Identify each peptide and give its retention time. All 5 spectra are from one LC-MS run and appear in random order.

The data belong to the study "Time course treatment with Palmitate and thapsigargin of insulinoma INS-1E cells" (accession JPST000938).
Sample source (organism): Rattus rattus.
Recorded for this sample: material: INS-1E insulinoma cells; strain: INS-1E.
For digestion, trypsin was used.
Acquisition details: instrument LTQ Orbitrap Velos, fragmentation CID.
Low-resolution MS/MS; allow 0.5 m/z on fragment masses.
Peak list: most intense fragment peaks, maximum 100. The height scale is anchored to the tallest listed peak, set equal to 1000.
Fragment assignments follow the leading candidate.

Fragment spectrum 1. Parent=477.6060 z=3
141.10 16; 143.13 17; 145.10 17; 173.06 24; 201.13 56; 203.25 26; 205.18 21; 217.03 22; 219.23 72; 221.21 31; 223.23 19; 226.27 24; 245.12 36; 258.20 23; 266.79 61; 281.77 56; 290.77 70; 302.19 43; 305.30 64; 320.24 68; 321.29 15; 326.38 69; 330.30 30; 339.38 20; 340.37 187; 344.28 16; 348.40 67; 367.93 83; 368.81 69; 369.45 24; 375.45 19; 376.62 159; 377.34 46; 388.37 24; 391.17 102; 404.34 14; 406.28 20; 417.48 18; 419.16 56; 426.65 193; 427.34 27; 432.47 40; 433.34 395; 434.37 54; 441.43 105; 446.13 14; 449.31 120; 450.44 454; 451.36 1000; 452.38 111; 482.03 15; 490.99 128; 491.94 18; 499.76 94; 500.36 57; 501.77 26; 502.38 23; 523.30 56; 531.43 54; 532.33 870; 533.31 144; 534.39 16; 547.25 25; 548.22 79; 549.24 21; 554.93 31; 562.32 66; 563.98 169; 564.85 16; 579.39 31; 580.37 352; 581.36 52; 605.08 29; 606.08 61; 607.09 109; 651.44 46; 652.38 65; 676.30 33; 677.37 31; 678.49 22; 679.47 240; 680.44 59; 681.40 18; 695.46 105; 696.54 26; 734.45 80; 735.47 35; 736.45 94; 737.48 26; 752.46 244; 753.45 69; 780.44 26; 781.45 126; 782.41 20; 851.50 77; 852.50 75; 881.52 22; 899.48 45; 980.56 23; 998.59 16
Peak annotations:
y1+ +K[iTRAQ8plex]: 451.36
y2+ +E: 580.37
y3+ +D: 695.46
y4+ +G: 752.46
y4++: 376.62
y5+ +F: 899.48
y5++: 450.44
y6+ +V: 998.59
y6++: 499.76
b1+ +[iTRAQ8plex]-Q: 433.34
b2+ +V: 532.33
b3+ +F: 679.47
b3++: 340.37
b4+ +G: 736.45
b5+ +D: 851.50
b5++: 426.65
b6+ +E: 980.56
y4-H2O+: 734.45
y4-H2O++: 367.93
y5-H2O++: 441.43
a3+: 651.44
b6++ or y6-H2O++: 490.99
y1+ iso1: 452.38
b2+ iso1: 533.31
y2+ iso1: 581.36
b3+ iso1: 680.44
y3+ iso1: 696.54
y4-H2O+ iso1: 735.47
b4+ iso1: 737.48
y4+ iso1: 753.45
Peptide call: [iTRAQ8plex]-QVFGDEK[iTRAQ8plex]
Certainty: 99%
Competing matches: none
RT (min): 32.0

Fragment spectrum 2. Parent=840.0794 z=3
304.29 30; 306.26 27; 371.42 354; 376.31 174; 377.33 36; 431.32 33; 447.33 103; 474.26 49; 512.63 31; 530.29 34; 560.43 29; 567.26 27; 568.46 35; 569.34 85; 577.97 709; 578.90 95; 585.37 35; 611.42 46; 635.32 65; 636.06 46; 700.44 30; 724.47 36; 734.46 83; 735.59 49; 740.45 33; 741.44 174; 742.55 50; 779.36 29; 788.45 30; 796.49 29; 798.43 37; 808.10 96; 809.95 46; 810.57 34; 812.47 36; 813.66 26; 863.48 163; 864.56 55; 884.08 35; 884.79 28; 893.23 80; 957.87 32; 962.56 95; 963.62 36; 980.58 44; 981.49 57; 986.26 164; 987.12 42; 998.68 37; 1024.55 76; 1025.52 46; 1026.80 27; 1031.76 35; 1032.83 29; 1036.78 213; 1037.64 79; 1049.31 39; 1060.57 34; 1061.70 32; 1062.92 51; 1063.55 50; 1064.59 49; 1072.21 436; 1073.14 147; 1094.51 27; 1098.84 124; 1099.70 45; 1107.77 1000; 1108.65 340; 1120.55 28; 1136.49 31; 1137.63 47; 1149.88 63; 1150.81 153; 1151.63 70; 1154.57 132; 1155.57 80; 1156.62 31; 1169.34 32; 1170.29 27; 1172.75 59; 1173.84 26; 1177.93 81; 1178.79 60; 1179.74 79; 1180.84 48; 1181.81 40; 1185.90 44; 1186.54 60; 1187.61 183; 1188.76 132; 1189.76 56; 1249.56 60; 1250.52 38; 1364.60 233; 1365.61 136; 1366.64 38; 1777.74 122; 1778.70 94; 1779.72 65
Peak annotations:
y5+: 741.44
y5++: 371.42
y10+: 1154.57
y10++: 577.97
y11++ +D: 635.32
y16++: 893.23
y18++ +GE: 986.26
y19++ +T: 1036.78
y20++ +A: 1072.21
b1+ +[iTRAQ8plex]-A: 376.31
b2+ +A: 447.33
b5+ +TGE: 734.46
b6+ +E: 863.48
b7+ +V: 962.56
b9+ +SA: 1120.55
b10+ +E: 1249.56
b11+ +D: 1364.60
b14++ +LGG: 796.49
b16+ +AD: 1777.74
b19++ +LHC[Carbamidomethyl]: 1094.51
b20++ +R: 1172.75
y3-NH3+: 474.26
y9-NH3+: 1024.55
y10-NH3+: 1137.63
b1+ iso1: 377.33
y5+ iso1: 742.55
b6+ iso1: 864.56
b7+ iso1: 963.62
y9-NH3+ iso1: 1025.52
y10+ iso1: 1155.57
b10+ iso1: 1250.52
b11+ iso1: 1365.61
b16+ iso1: 1778.70
Peptide call: [iTRAQ8plex]-AATGEEVSAEDLGGADLHC[Carbamidomethyl]RR
Certainty: 99%
Competing matches: none
RT (min): 37.4

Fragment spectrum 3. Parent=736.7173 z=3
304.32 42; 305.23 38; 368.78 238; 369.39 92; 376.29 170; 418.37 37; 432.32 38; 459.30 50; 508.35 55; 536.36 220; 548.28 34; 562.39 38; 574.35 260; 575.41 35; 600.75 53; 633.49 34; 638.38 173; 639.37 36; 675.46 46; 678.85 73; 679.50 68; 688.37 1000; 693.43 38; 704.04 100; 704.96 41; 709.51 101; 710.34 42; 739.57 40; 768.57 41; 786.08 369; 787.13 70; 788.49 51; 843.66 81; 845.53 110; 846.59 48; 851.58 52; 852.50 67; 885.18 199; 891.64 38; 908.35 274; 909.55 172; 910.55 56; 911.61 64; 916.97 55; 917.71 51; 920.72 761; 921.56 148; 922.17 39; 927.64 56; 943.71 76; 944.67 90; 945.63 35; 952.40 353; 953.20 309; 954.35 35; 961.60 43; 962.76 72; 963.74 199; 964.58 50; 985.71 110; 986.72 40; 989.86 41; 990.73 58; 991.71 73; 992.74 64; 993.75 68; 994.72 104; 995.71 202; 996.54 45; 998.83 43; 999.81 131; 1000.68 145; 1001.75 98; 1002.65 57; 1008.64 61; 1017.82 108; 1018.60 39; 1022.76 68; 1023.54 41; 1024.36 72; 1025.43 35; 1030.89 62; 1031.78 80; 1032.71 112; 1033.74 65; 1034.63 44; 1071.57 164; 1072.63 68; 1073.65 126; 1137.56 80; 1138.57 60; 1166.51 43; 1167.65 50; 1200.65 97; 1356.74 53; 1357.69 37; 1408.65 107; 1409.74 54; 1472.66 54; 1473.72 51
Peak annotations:
y2+ +ER: 304.32
y3++ +K[iTRAQ8plex]: 368.78
y4+ +D: 851.58
y6+ +YG: 1071.57
y6++: 536.36
y7+ +E: 1200.65
y9+ +GV: 1356.74
y9++: 678.85
y11++ +TL: 786.08
y12++ +D: 843.66
y13++ +M[Oxidation]: 916.97
b1+ +[iTRAQ8plex]-A: 376.29
b3+ +M[Oxidation]D: 638.38
b5+ +TL: 852.50
b8+ +GVE: 1137.56
b11+ +YGD: 1472.66
b13++ +K[iTRAQ8plex]E: 1017.82
b3+ iso1: 639.37
y6+ iso1: 1072.63
b8+ iso1: 1138.57
b11+ iso1: 1473.72
Peptide call: [iTRAQ8plex]-AM[Oxidation]DTLGVEYGDK[iTRAQ8plex]ER
Certainty: 99%
Competing matches: none
RT (min): 35.4

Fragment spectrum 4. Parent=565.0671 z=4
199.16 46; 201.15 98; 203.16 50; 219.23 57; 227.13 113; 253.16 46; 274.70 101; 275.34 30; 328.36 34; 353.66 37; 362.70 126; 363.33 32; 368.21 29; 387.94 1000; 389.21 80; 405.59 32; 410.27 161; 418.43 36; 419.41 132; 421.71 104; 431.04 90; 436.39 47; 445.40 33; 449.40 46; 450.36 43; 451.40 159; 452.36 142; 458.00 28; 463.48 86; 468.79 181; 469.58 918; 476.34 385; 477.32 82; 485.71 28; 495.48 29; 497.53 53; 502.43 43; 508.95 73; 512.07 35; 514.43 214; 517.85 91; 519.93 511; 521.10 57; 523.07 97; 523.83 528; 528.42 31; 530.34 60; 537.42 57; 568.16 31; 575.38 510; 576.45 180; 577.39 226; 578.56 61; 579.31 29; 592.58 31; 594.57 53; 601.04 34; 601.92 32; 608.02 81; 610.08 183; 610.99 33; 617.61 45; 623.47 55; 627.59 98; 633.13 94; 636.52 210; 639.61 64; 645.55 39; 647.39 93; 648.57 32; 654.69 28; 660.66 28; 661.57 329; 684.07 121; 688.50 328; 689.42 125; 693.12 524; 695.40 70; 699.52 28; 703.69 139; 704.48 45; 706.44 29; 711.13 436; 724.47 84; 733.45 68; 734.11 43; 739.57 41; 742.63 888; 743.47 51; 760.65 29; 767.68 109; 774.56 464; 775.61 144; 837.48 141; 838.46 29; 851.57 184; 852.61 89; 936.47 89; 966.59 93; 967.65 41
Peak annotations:
y1+ +K[iTRAQ8plex]: 451.40
y4+ +PEP: 774.56
y4++: 387.94
y8++: 633.13
y9++ +G: 661.57
y10++ +V: 711.13
y11++ +L: 767.68
b3+ +[iTRAQ8plex]-GM[Oxidation]N: 623.47
b4+ +T: 724.47
b5+ +L: 837.48
b6+ +V: 936.47
b9++ +GYD: 636.52
b10++ +L: 693.12
b11++ +V: 742.63
b4-H2O+: 706.44
b9-H2O++: 627.59
b10-H2O++: 684.07
y4+ iso1: 775.61
b5+ iso1: 838.46
Peptide call: [iTRAQ8plex]-GM[Oxidation]NTLVGYDLVPEPK[iTRAQ8plex]
Certainty: 90%
Competing matches: none
RT (min): 50.5

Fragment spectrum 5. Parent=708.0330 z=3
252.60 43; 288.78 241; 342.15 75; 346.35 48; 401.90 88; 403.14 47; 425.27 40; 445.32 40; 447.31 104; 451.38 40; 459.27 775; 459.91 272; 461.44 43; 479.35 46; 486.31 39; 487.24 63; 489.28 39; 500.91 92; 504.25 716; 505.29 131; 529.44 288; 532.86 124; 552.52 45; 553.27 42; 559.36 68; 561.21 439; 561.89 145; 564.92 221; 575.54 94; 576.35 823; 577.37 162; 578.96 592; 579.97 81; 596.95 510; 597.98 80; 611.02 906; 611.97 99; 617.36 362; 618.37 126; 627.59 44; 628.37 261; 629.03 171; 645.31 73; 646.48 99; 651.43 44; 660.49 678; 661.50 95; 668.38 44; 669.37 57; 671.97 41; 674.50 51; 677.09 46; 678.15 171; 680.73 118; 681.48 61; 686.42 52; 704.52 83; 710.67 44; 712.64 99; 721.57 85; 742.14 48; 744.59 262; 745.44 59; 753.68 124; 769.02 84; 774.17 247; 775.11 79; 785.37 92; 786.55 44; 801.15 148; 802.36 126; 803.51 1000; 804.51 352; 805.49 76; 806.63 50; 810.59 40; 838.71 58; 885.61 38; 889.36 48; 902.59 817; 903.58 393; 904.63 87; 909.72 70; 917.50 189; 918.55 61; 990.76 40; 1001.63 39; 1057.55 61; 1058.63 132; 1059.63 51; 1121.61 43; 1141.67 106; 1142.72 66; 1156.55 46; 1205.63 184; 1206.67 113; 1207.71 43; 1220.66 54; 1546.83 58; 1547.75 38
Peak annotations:
y3+ +GNR: 346.35
y4+ +T: 447.31
y5+ +G: 504.25
y5++: 252.60
y6+ +L: 617.36
y7+ +S: 704.52
y8+ +V: 803.51
y9+ +V: 902.59
y10+ +V: 1001.63
y11+ +G: 1058.63
y12+ +M[Oxidation]: 1205.63
y15+ +PED: 1546.83
y15++: 774.17
b1+ +[iTRAQ8plex]-R: 461.44
b2+ +D: 576.35
b2++: 288.78
b4++ +PE: 401.90
b5++ +D: 459.27
b6++ +M[Oxidation]: 532.86
b7+ +G: 1121.61
b7++: 561.21
b8+ +V: 1220.66
b8++: 611.02
b9++ +V: 660.49
b11++ +VS: 753.68
y5-H2O+: 486.31
y5-NH3+: 487.24
y7-H2O+: 686.42
b2-NH3+: 559.36
b11-H2O++: 744.59
b12-H2O++: 801.15
b4-NH3+ or y8-H2O+: 785.37
b5+ or b15++: 917.50
y5+ iso1: 505.29
b2+ iso1: 577.37
y6+ iso1: 618.37
y8+ iso1: 804.51
y9+ iso1: 903.58
y11+ iso1: 1059.63
y12+ iso1: 1206.67
y15+ iso1: 1547.75
Peptide call: [iTRAQ8plex]-RDPEDM[Oxidation]GVVVSLGTGNR
Certainty: 99%
Competing matches: none
RT (min): 37.7